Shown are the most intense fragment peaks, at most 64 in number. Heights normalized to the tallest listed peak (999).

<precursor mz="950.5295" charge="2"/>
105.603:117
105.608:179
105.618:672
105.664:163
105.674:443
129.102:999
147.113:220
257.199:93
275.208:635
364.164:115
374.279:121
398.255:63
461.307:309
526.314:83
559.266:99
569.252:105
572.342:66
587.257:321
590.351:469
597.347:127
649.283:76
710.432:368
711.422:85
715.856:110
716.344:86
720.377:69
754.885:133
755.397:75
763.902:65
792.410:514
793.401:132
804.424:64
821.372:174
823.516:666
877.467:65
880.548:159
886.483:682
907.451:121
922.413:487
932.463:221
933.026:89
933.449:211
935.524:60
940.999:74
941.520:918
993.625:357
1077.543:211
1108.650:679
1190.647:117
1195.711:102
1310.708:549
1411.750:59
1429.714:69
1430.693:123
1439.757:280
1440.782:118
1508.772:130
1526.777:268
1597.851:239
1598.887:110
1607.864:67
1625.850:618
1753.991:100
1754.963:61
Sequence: RIQQALLGLDSDESVKK (firm)
Mods: none
Molecular formula: C81H142N24O28
Backbone bonds with an ion: 13 of 16
Source protein: Non-specific serine/threonine protein kinase (Amuc_1769, B2UMN1)
Protein positions: 951-967
Measured neutral mass: 1899.044 Da
Order taken from the database: R1-Q3, S11-D12
Peak identities: 147.11 y(1), 275.21 y(2), 374.28 y(3), 461.31 y(4), 590.35 y(5), 792.41 y(7), 907.45 y(8), 1077.54 y(10), 1190.65 y(11), 398.26 b(3), 526.31 b(4), 597.35 b(5), 710.43 b(6), 823.52 b(7), 880.55 b(8), 993.63 b(9), 1108.65 b(10), 1310.71 b(12), 1439.76 b(13), 720.38 b(13)++, 1526.78 b(14), 763.90 b(14)++, 1625.85 b(15), 877.47 b(16)++, 129.10 y(1)-H2O, 257.20 y(2)-H2O, 572.34 y(5)-H2O, 1508.77 b(14)-H2O, 754.89 b(14)-H2O++, 1607.86 b(15)-H2O, 804.42 b(15)-H2O++, 1411.75 a(13), 1597.85 a(15), 941.52 precursor-H2O++

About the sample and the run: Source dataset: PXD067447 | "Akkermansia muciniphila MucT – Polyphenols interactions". Sampled organism(s): Akkermansia muciniphila ATCC BAA-835. Sample conditions: strain: MucT (ATCC BAA-835); material: cells; medium: basal medium; treatment: vehicle control; time: 21 h. The digest was prepared with trypsin. Spectra were acquired by HCD fragmentation; the instrument was Orbitrap Exploris 480.